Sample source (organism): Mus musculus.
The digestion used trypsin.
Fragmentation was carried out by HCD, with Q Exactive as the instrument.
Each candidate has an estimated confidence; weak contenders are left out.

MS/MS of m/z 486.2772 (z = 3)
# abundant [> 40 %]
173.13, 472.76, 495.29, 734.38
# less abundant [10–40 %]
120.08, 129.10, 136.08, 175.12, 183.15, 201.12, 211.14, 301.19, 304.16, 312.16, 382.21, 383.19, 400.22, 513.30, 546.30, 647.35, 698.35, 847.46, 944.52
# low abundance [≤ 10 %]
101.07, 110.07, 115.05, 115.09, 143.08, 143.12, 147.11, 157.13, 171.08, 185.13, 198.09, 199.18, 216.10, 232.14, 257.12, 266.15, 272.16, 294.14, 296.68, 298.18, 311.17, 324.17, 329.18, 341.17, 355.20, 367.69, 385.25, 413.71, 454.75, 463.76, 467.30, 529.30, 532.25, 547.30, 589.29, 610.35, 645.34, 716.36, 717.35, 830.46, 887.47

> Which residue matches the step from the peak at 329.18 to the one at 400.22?
The separation is 71.04, consistent with alanine (A) at residue mass 71.04.

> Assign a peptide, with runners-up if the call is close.
1. QSLALPLSTK[GG]ER, 0.99

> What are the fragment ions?
y5 at 734.38, b5-H2O at 495.29, y7^2+ at 472.76, int. SL-CO at 173.13, y4 at 647.35, int. LP-CO at 183.15, y7 at 944.52, y3 at 546.30, b5 at 513.30, y6 at 847.46, b4-H2O at 382.21, a3 at 301.19, b4-NH3 at 383.19, y1 at 175.12, b3-NH3 at 312.16, int. SL at 201.12, y2 at 304.16, int. LP at 211.14, b4 at 400.22, a1 at 101.07, int. LA at 185.13, int. SLA at 272.16, y7-H2O^2+ at 463.76, int. LA-CO at 157.13, int. SLAL at 385.25, b2-H2O at 198.09, y8^2+ at 529.30, y5-H2O at 716.36, b2 at 216.10, b6 at 610.35, y5^2+ at 367.69, int. PLS at 298.18, b3-H2O at 311.17, y4^2+ at 324.17, y5-NH3 at 717.35, b3 at 329.18

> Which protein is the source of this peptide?
E3 ubiquitin-protein ligase UHRF1 (Uhrf1, Q8VDF2), residues 75 to 86.

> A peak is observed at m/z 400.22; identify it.
What appears at m/z 400.22 is b4, namely the first 4 residues (QSLA), charge 1+.